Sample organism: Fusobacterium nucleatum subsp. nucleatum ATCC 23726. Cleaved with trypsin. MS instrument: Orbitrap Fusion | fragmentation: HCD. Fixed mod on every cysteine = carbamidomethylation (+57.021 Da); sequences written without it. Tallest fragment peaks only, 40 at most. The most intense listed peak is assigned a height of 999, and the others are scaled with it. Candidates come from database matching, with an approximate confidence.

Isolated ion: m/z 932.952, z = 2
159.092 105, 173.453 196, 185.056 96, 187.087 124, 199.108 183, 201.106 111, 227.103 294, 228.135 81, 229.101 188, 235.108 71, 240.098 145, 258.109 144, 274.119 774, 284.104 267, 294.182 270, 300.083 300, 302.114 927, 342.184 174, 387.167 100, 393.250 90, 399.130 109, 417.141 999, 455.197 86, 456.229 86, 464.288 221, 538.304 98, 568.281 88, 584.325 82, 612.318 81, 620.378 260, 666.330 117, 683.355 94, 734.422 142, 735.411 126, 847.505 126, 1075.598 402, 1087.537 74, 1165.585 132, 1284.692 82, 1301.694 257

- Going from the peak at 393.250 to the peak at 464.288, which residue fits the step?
  A residue mass of 71.037, that of alanine (A), matches the observed gap of 71.038.

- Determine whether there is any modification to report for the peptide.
  No modifications to list.

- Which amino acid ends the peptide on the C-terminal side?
  K, lysine.

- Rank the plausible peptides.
  DWDFPEPMLNGVAVFK
Confidence: confident, 99%

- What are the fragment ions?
  - b3, 417.141
- b2, 302.114
- a2, 274.119
- y10, 1075.598
- internal PE, 227.103
- y2, 294.182
- b2-H2O, 284.104
- y6, 620.378
- y12, 1301.694
- y4, 464.288
- internal PM, 229.101
- internal PE-CO, 199.108
- internal PML, 342.184
- y7, 734.422
- y8, 847.505
- internal PM-CO, 201.106
- b3-H2O, 399.130
- W immonium, 159.092
- y10^2, 538.304
- y3, 393.250
- internal PEPML, 568.281
- internal PMLN, 456.229
- internal PEPM, 455.197
- internal LN, 228.135
- internal PMLNGV, 612.318

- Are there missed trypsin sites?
  No, none.